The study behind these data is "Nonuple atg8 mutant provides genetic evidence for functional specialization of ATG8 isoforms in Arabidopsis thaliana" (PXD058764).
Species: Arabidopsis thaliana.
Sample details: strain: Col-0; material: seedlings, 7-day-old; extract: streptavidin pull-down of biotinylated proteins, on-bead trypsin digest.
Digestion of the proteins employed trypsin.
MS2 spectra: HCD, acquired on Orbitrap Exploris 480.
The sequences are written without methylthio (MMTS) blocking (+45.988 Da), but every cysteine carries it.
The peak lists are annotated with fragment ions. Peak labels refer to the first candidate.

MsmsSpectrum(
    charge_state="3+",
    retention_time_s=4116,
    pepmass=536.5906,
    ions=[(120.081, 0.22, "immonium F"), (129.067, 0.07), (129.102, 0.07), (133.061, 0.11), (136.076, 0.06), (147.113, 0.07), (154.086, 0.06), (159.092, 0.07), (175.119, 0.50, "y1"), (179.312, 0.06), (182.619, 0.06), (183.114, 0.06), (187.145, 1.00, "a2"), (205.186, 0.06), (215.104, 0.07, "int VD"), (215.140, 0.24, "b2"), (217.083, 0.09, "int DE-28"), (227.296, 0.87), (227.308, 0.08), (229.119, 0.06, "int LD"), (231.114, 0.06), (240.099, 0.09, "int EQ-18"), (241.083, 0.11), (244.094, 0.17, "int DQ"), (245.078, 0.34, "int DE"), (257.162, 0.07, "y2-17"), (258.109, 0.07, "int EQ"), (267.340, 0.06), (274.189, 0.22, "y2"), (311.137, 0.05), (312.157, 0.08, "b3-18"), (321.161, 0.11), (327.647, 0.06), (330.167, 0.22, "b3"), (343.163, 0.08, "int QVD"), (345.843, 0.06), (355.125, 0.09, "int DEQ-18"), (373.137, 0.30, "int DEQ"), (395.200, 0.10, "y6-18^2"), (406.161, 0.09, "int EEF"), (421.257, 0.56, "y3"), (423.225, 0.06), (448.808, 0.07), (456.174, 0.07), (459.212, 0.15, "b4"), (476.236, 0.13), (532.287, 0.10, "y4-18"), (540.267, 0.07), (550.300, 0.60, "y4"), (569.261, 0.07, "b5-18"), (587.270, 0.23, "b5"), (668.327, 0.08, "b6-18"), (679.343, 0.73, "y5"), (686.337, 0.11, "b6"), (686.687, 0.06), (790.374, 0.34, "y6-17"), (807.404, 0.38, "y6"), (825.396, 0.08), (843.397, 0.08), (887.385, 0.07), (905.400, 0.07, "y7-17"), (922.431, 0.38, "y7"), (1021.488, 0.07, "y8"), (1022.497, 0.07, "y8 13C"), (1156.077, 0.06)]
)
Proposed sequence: TLDEQVDQEEFVR - 99%
Modified residues: none | Calculated monoisotopic mass: 1606.7475 Da | Error: +1.5 ppm | Intensity explained: 73% | Backbone bonds with an ion: 11 of 12 | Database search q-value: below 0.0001 | Residues whose order the peaks leave open: T1-L2